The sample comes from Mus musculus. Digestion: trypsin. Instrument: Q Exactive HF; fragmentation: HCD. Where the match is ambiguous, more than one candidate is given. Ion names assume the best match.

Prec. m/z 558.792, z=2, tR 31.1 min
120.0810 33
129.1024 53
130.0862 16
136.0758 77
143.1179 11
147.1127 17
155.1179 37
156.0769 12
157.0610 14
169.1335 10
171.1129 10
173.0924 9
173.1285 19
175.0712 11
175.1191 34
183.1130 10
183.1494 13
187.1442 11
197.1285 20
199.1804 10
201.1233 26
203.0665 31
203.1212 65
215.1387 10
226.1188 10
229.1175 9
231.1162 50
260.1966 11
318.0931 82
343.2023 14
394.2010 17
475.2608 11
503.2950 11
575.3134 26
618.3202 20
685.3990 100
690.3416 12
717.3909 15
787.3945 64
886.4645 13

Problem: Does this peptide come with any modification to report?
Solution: No, none.

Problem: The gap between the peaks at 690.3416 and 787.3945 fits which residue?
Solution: The interval measures 97.0529 and matches proline (P), residue mass 97.0528.

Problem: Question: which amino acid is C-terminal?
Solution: The residue is arginine (R).

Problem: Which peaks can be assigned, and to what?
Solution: y1 = 175.1191, y5 = 575.3134, y6 = 690.3416, y7 = 787.3945, y7(2+) = 394.2010, y8 = 886.4645, b2 = 231.1162, a2 = 203.1212

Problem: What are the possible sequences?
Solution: VMVPDSEALR - very strong, 99%

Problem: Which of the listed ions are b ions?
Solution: b2.